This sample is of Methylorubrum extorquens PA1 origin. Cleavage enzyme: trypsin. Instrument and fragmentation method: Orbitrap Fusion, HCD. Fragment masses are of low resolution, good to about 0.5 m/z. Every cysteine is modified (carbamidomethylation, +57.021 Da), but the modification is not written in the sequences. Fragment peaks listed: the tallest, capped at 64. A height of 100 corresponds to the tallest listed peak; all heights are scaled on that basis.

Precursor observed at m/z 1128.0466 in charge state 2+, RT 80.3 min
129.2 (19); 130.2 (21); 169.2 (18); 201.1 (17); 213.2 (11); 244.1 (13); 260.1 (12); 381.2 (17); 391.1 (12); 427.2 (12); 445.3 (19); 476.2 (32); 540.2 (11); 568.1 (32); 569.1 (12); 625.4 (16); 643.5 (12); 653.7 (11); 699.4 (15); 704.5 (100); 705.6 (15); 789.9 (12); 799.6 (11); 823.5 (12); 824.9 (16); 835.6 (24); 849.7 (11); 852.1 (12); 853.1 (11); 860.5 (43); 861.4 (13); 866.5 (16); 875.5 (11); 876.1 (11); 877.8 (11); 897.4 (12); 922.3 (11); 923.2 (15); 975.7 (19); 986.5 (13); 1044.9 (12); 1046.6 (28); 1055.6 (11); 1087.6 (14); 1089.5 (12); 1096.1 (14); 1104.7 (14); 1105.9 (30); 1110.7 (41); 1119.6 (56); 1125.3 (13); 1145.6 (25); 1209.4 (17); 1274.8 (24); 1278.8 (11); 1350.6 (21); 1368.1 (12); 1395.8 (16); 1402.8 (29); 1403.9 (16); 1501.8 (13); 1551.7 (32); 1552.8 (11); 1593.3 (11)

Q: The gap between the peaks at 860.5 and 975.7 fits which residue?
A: The gap is 115.2, which matches aspartate (D), residue mass 115.0.

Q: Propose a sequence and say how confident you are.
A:
1) NEFDFTVKEVADGVPMSEIK (99%)

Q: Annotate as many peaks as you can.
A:
m/z 704.5: y6
m/z 860.5: y8
m/z 1110.7: b9
m/z 1551.7: b14
m/z 476.2: y4
m/z 1402.8: y13
m/z 1046.6: y10
m/z 1145.6: y11
m/z 1274.8: y12
m/z 835.6: b7-H2O
m/z 130.2: y1-NH3
m/z 975.7: y9
m/z 129.2: y1-H2O
m/z 625.4: a5
m/z 1395.8: b12
m/z 1403.9: y13 13C
m/z 705.6: y6 13C
m/z 244.1: b2
m/z 861.4: y8 13C
m/z 1501.8: y14
m/z 260.1: y2
m/z 391.1: b3
m/z 1552.8: b14 13C
m/z 875.5: y16^2+

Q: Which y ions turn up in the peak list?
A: y2, y4, y6, y8, y9, y10, y11, y12, y13, y14 and y16.

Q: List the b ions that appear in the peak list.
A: b2, b3, b9, b12 and b14.

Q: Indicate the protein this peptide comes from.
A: Hopanoid biosynthesis associated radical SAM protein HpnJ (hpnJ, A0A1S1P5S0), residues 127 to 146.